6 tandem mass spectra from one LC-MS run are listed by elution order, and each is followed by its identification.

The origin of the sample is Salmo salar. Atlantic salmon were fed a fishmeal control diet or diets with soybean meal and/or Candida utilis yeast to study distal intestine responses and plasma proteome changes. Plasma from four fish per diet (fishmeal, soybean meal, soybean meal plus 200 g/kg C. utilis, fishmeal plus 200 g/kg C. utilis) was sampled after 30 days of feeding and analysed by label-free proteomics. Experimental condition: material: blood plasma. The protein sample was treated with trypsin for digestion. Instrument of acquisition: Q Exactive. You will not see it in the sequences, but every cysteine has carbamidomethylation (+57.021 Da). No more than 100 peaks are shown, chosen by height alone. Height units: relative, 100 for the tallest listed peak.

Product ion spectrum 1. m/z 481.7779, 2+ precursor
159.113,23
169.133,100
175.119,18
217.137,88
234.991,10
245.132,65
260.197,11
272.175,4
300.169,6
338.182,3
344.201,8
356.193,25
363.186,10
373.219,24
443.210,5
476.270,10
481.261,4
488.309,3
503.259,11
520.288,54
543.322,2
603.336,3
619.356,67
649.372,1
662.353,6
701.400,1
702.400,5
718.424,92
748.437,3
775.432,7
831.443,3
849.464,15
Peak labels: 718.424: y6+, 217.137: a2+, 619.356: y5+, 245.132: b2+, 520.288: y4+, 356.193: y3-NH3+, 373.219: y3+, 175.119: y1+, 849.464: y7+, 503.259: y4-NH3+, 344.201: b3+, 701.400: y6-NH3+
What it could be:
1. LMVVFPTR - 99%

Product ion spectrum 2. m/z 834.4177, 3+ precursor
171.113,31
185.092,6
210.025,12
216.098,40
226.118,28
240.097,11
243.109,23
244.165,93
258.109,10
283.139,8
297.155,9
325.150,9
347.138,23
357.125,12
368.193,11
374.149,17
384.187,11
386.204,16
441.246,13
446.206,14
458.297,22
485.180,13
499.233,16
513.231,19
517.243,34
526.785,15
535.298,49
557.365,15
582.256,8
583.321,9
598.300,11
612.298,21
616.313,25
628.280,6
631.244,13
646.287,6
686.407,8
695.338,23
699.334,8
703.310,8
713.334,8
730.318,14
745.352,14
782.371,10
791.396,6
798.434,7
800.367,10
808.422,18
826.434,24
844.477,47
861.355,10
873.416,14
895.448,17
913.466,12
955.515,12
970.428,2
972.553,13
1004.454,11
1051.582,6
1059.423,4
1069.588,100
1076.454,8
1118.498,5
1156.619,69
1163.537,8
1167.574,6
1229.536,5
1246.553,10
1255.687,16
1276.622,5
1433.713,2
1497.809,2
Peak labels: 1069.588: y10+, 244.165: y2+, 1156.619: y11+, 535.298: y10++, 844.477: y8+, 216.098: int(SQ), 517.243: b5+, 171.113: b2+, 226.118: int(PQ), 616.313: b6+, 347.138: int(SQM), 243.109: int(NQ), 458.297: y4+, 612.298: int(PQGTEV), 513.231: int(PQGTE), 374.149: int(QMN), 1255.687: y12+, 386.204: b4+, 499.233: b5-H2O+, 557.365: y5+, 526.785: y10-NH3++, 446.206: int(VSQM), 745.352: b7+, 873.416: b8+, 955.515: y9-NH3+, 598.300: b6-H2O+, 240.097: int(EQ-H2O), 1004.454: b9+, 384.187: int(PQGT), 368.193: b4-H2O+, 1246.553: b11+, 258.109: int(EQ), 283.139: int(PQG), 686.407: y6+, 185.092: int(SP), 1051.582: y10-H2O+, 1118.498: b10+, 1229.536: b11-NH3+
What it could be:
1. AVSQMVEQMNQVSPQGTEVTLPK - 99%

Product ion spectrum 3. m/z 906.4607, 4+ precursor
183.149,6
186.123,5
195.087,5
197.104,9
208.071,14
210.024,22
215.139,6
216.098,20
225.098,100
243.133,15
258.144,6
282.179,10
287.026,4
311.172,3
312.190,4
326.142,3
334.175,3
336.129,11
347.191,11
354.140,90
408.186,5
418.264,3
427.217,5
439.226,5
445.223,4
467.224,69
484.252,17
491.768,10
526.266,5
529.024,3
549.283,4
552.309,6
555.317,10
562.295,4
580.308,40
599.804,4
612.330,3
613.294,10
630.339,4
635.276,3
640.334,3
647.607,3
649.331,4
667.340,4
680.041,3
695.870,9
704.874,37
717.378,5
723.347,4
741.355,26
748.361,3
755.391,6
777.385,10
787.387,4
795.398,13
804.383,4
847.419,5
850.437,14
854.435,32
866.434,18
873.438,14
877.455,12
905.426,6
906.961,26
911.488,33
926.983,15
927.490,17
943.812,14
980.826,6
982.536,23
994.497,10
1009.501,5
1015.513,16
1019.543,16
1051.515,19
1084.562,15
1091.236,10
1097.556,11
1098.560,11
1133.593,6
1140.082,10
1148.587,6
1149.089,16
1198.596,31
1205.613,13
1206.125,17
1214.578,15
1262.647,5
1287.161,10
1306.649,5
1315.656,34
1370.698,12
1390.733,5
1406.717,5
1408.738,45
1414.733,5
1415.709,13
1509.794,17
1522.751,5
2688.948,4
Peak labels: 225.098: b2+, 354.140: b3+, 467.224: b4+, 1408.738: y12+, 580.308: b5+, 704.874: y12++, 854.435: y7+, 1198.596: y10+, 741.355: y6+, 982.536: y8+, 216.098: int(SQ), 1051.515: b10+, 866.434: b8+, 484.252: y4+, 1509.794: y13+, 927.490: y16++ isotope, 1019.543: y18++, 1214.578: b11+, 243.133: int(EL), 926.983: y16++, 850.437: y30++++, 795.398: b7+, 1370.698: y24-NH3++, 347.191: y3+, 336.129: b3-H2O+, 1098.560: y9+ isotope, 1097.556: y9+, 777.385: b7-H2O+, 491.768: y8++, 1140.082: y20-NH3++, 613.294: y5+, 994.497: b9+, 555.317: int(PLTDK), 197.104: a2+, 695.870: y12-H2O++, 215.139: int(IT), 755.391: y13++, 552.309: a5+, 1148.587: y20++, 1133.593: y30+++, 258.144: y2-H2O+, 1306.649: y23-NH3++, 1390.733: y12-H2O+, 427.217: int(PLTD), 526.266: b10++, 1414.733: y25++, 186.123: int(GK), 667.340: b6+, 562.295: b5-H2O+, 723.347: y6-H2O+, 312.190: int(ITP), 649.331: b6-H2O+, 549.283: y9++, 599.804: y10++, 334.175: b6++, 326.142: a3+
What it could be:
1. SHELISQAQGYLEEGKTEITPLTDKIQEHAEK - 99%

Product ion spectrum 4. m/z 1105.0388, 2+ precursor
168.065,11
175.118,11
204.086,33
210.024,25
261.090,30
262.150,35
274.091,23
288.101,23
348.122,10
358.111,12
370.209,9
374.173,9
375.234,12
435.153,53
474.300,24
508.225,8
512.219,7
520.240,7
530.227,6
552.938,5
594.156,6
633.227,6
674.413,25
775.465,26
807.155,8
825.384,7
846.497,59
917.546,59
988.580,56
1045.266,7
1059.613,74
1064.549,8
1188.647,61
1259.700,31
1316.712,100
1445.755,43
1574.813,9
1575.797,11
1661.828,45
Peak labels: 1316.712: y14+, 1059.613: y11+, 1188.647: y12+, 917.546: y9+, 846.497: y8+, 988.580: y10+, 435.153: b4+, 1661.828: y17+, 1445.755: y15+, 262.150: y2+, 1259.700: y13+, 261.090: int(ME), 775.465: y7+, 674.413: y6+, 474.300: y4+, 288.101: b3-H2O+, 375.234: y3+, 175.118: y1+, 348.122: int(SME), 374.173: int(MEI), 530.227: b5-H2O+
What it could be:
1. SSMEISEEGAEAAAATSLVISR - 99%

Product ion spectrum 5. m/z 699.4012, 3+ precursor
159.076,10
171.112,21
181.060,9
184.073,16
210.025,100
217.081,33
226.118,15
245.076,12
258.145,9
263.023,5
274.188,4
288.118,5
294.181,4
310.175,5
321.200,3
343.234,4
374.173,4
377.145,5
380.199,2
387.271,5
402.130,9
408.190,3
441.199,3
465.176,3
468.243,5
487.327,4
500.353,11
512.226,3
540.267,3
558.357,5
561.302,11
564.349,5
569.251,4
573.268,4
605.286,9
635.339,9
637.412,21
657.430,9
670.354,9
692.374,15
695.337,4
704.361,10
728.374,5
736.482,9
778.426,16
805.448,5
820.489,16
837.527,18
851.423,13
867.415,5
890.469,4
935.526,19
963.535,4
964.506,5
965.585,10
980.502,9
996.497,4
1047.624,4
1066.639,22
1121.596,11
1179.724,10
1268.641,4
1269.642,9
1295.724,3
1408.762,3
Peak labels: 1066.639: y9+, 637.412: y5+, 171.112: b2+, 837.527: y7+, 778.426: y13++, 820.489: y7-NH3+, 500.353: y4+, 965.585: y8+, 1179.724: y10+, 258.145: int(LSG), 736.482: y6+, 387.271: y3+, 377.145: int(FND), 274.188: y2+, 963.535: y17++
What it could be:
1. VALSGLFNDLTQTVHLIVR - 99%

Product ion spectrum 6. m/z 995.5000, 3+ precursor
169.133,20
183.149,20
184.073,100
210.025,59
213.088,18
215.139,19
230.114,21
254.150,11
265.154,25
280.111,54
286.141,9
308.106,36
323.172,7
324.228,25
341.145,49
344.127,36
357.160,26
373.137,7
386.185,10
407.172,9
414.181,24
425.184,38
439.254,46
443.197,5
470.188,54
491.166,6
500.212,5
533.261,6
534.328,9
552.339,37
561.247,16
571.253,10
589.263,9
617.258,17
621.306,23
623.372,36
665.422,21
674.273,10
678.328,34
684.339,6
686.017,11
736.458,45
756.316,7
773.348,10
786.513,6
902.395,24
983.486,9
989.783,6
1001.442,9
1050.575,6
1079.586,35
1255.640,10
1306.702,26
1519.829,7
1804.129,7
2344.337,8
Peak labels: 470.188: int(PDQE), 341.145: int(PDQ), 439.254: int(PIID), 736.458: b7+, 425.184: y3+, 552.339: b5+, 344.127: int(PMD), 623.372: int(PIIDIA), 1079.586: b10+, 678.328: y6+, 1306.702: b13+, 357.160: int(PVC), 265.154: y2+, 324.228: b3+, 414.181: int(GPVC), 621.306: y5+, 665.422: b6+, 183.149: a2+, 617.258: int(PDQEF), 254.150: int(VGP), 571.253: int(PMDVGA), 674.273: int(PDQEFG), 286.141: int(GVE), 407.172: y3-H2O+, 534.328: b5-H2O+, 373.137: int(DQE), 500.212: int(PMDVG), 443.197: int(PMDV)
What it could be:
1. LPIIDIAPMDVGAPDQEFGVEVGPVCFV - 90%